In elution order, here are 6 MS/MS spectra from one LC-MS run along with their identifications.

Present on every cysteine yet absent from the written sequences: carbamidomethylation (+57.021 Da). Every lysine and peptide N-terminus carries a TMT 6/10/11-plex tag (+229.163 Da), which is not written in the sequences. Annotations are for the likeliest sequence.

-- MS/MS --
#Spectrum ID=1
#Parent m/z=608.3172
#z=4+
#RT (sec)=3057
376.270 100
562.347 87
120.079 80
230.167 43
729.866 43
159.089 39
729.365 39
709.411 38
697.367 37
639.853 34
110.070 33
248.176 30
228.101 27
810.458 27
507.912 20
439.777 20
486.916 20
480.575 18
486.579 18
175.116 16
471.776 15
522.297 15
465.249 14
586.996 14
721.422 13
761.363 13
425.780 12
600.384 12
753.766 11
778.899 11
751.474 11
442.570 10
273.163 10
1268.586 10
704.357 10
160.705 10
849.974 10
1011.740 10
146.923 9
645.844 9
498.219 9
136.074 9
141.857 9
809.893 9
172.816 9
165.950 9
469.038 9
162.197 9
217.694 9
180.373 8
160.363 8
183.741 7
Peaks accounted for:
ion	m/z
y1	376.270
y2	562.347
y3	709.411
y4	810.458
b4++	471.776
b5++	522.297
b9++	761.363
b9+++	507.912
y2-NH3++	273.163
imm. H	110.070
imm. F	120.079
imm. W	159.089
cleaved tag	230.167
Possible identities: {"M[+15.9949]KAHTM[+15.9949]TDDVTFWK": 0.90}
Error: -12.1 ppm
Bonds covered: 7 of 13

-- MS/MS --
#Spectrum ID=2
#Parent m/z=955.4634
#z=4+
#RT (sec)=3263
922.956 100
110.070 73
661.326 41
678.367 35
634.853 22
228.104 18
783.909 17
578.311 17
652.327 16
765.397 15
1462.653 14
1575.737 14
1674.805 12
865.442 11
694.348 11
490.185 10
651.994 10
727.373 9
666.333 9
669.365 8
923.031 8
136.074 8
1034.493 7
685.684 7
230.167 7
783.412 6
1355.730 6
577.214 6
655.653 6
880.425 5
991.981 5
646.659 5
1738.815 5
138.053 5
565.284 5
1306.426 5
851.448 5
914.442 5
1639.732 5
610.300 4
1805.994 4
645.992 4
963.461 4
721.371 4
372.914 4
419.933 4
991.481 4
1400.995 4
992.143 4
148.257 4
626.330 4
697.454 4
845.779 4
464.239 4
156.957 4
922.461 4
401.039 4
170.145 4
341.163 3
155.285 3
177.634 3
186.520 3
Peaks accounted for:
ion	m/z
y4	464.239
y5	565.284
y6	666.333
y7	765.397
y8	880.425
y16	1639.732
y17	1738.815
b9++	578.311
b10++	634.853
b11	1355.730
b11++	678.367
b13++	783.909
b14++	865.442
b15++	922.956
b16++	991.481
b16+++	661.326
b17+++	694.348
b18+++	727.373
y9-CH4SO	963.461
y10-CH4SO	1034.493
y15-CH4SO	1462.653
y16-CH4SO	1575.737
y17-CH4SO	1674.805
b11-H2O++	669.365
b15-NH3++	914.442
PNYD internal	490.185
imm. H	110.070
imm. Y	136.074
cleaved tag	230.167
b16++ iso1	991.981
Possible identities: {"TERPVNSAALSPNYDHVVLGGGQEAM[+15.9949]DVTTTSTR": 0.90}
Error: -13.1 ppm
Bonds covered: 14 of 33
From protein: Eukaryotic translation initiation factor 3 subunit I (Eif3i, Q9QZD9)
Organism: Mus musculus

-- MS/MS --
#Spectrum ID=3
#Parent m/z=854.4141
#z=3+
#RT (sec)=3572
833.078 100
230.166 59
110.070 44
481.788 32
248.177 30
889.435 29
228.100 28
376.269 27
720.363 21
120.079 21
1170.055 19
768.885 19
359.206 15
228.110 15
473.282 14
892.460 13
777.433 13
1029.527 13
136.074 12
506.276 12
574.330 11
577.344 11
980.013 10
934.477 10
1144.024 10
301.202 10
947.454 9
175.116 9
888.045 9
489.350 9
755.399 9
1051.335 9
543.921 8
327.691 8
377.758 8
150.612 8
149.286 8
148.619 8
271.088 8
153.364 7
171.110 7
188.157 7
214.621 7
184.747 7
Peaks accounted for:
ion	m/z
y1	376.269
y2	489.350
y6++	481.788
y11++	768.885
b1	359.206
b2	506.276
b4	720.363
a3	577.344
prec-CH4SO+++	833.078
imm. F	120.079
cleaved tag	230.166
Possible identities: {"EFVDGM[+15.9949]TELGCDSTERLK": 0.90}
Error: -13.7 ppm
Bonds covered: 7 of 17
From protein: DCN1-like protein 2 (Dcun1d2, Q8BZJ7)
Organism: Mus musculus

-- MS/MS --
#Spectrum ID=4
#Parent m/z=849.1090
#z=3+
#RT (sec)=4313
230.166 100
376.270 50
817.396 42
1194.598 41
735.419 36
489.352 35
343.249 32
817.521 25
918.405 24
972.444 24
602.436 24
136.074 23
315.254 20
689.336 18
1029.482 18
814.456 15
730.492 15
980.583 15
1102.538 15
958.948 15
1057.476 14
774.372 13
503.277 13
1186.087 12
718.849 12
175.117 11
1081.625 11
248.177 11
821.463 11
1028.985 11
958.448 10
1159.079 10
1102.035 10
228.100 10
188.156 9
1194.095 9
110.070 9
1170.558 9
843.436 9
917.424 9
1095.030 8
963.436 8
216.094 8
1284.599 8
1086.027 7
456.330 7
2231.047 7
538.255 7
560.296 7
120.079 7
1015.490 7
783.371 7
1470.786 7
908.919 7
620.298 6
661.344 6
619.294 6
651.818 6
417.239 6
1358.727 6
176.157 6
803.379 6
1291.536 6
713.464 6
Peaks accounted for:
ion	m/z
y1	376.270
y2	489.352
y3	602.436
y4	730.492
y5	817.521
y6	980.583
y7	1081.625
y9	1358.727
y11++	814.456
y16++	1102.035
b1	343.249
b2	503.277
b3	560.296
b4	689.336
b5	803.379
b6	918.405
b11++	783.371
b14++	972.444
b15++	1028.985
y4-NH3	713.464
b7-NH3	1057.476
b8-NH3	1170.558
b9-NH3	1284.599
b11-H2O++	774.372
b14-H2O++	963.436
a1	315.254
a4	661.344
prec-NH3+++	843.436
SQ internal	216.094
imm. Y	136.074
cleaved tag	230.166
b15++ iso1	1029.482
y16++ iso1	1102.538
Possible identities: {"LCGENDRLNYTYSQLLK": 0.99}
Error: -14.1 ppm
Bonds covered: 14 of 16

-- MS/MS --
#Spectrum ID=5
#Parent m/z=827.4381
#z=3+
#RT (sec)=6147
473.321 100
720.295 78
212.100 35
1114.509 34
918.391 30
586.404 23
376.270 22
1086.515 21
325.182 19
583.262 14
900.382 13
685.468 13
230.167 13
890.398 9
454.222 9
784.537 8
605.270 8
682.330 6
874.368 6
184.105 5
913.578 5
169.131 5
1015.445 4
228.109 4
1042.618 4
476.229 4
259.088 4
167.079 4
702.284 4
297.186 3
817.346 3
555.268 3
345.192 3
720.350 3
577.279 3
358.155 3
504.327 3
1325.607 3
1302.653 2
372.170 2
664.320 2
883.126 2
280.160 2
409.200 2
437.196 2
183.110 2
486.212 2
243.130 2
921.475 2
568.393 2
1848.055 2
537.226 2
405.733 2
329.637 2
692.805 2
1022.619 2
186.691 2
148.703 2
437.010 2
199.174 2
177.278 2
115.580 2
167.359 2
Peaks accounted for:
ion	m/z
y1	376.270
y2	473.321
y3	586.404
y4	685.468
y5	784.537
y6	913.578
y7	1042.618
b1	345.192
b2	476.229
b3	605.270
b4	720.295
b5	817.346
b6	918.391
b7	1015.445
b8	1114.509
b10	1325.607
y3-H2O	568.393
b4-H2O	702.284
b6-H2O	900.382
a3	577.279
a6	890.398
a8	1086.515
PN-CO internal	184.105
PN internal	212.100
IE internal	243.130
EE internal	259.088
PNI internal	325.182
EEV internal	358.155
IEE internal	372.170
PNIE internal	454.222
NIEE internal	486.212
PNIEE internal	583.262
PNIEEV internal	682.330
cleaved tag	230.167
Possible identities: {"DMEDPTPVPNIEEVVLPK": 0.99}
Error: -14.5 ppm
Bonds covered: 16 of 17
From protein: SWI/SNF complex subunit SMARCC1 (Smarcc1, P97496)
Organism: Mus musculus

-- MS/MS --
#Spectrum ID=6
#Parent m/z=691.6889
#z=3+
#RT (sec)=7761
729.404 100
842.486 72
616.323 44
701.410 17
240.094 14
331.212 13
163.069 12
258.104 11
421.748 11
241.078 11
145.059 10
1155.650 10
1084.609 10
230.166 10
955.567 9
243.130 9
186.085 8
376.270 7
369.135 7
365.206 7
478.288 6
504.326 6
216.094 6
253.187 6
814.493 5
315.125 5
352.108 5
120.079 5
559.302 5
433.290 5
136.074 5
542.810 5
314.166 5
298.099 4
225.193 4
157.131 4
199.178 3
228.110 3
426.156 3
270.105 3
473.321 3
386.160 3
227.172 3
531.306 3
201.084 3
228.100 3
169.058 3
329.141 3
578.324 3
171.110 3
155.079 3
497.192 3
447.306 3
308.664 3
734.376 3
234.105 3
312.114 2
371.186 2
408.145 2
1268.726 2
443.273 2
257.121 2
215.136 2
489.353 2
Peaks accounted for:
ion	m/z
y2	163.069
y3	234.105
b1	331.212
b3	559.302
b4	616.323
b5	729.404
b6	842.486
b7	955.567
b8	1084.609
b9	1155.650
b10	1268.726
y2-H2O	145.059
y3-H2O	216.094
a3	531.306
a5	701.410
a6	814.493
GL internal	171.110
GQ internal	186.085
LL-CO internal	199.178
EA internal	201.084
LE-CO internal	215.136
LL internal	227.172
QE-H2O internal	240.094
LE internal	243.130
QE internal	258.104
LEA internal	314.166
GQE internal	315.125
QEA internal	329.141
EALG internal	371.186
QEQ internal	386.160
cleaved tag	230.166
Possible identities: {"TPMGLLLEALGQEQEAGS": 0.99}
Error: -10.3 ppm
Bonds covered: 11 of 17

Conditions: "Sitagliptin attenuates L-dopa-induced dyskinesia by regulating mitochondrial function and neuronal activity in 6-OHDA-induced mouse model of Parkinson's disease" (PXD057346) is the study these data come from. Species: Mus musculus. Striatal proteins digested on S-Trap with trypsin/LysC, TMT 11-plex labelled, pooled, high-pH reversed-phase fractionated into 24 fractions; nanoLC on C18 with Orbitrap Exploris 240 plus FAIMS Pro (CV -45/-60), HCD MS/MS. The sample: run type: fraction series; material: striatum; mixed conditions: vehicle + L-dopa and sitagliptin + L-dopa; fraction: fraction 11. Digest: trypsin. Instrument used: Orbitrap Exploris 240. Fragmentation used: HCD.